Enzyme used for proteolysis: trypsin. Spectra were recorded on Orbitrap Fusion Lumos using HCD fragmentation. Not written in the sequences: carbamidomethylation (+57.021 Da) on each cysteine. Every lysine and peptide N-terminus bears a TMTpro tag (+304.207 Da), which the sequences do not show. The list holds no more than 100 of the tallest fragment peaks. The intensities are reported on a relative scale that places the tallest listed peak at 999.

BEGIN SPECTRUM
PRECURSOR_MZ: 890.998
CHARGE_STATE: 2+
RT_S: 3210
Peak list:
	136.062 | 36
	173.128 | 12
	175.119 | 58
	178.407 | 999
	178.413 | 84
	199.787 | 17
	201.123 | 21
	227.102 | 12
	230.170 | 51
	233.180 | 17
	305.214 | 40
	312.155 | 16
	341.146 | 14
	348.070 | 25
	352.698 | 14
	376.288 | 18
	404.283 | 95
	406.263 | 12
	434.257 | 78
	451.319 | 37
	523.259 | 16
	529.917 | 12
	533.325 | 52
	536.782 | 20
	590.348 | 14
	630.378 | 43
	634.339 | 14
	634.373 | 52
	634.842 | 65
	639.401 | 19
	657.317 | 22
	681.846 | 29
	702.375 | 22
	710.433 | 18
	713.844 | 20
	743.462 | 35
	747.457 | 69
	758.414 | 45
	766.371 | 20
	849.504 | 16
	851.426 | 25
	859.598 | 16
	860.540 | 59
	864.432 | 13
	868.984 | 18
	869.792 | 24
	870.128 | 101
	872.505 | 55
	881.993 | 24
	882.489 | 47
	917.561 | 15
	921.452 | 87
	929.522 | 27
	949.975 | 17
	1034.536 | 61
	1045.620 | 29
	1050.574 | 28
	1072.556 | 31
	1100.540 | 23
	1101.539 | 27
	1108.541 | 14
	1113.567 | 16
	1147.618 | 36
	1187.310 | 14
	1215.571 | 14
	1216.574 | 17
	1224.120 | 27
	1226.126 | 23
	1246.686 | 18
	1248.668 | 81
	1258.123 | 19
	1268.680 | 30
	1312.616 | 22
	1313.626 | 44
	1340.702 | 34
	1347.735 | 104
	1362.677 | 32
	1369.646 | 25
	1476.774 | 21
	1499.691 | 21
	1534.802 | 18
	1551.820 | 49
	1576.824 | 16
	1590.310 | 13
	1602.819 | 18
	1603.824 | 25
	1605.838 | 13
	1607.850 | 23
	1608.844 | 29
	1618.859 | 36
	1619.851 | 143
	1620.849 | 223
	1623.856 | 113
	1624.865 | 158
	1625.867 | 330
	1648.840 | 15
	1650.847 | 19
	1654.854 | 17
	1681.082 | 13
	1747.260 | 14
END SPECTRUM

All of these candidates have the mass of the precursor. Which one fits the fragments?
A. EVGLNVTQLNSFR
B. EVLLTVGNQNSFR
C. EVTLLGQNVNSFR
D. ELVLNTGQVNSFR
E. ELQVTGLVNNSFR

C, that is, EVTLLGQNVNSFR.

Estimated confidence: 0.99
Peak labels: y1 at 175.119, intact tag at 305.214, a1 at 406.263, b1 at 434.257, y4 at 523.259, b2 at 533.325, b3 at 634.373, b4 at 747.457, b5 at 860.540, y7 at 864.432, prec-H2O^2 at 881.993, prec-NH3^2 at 882.489, b6 at 917.561, y8 at 921.452, y9 at 1034.536, b7 at 1045.620, y10 at 1147.618, y11 at 1248.668, y12 at 1347.735